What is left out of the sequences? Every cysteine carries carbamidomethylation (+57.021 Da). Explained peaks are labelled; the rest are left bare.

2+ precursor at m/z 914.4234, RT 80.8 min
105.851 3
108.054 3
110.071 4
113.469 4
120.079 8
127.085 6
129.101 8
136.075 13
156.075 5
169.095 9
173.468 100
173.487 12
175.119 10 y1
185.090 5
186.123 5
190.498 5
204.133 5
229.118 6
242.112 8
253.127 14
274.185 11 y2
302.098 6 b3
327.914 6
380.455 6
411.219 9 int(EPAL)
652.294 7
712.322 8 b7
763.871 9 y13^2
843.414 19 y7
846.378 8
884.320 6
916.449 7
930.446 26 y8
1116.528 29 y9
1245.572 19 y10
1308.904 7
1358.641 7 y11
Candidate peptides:
#1 DGEPALEWSPVEEDVR	99%
Mods: none; Chemical formula: C79H118N20O30; Monoisotopic mass: 1826.8323 Da; Precursor mass error: -0.0 ppm; Share of listed intensity explained: 36%; Bonds covered: 8 of 15; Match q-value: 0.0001

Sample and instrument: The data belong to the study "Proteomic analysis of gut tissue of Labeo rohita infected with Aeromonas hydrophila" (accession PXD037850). The sample was sourced from Labeo rohita. Enzyme used for proteolysis: trypsin. Peptides were fragmented with HCD and the spectra were recorded on Orbitrap Fusion.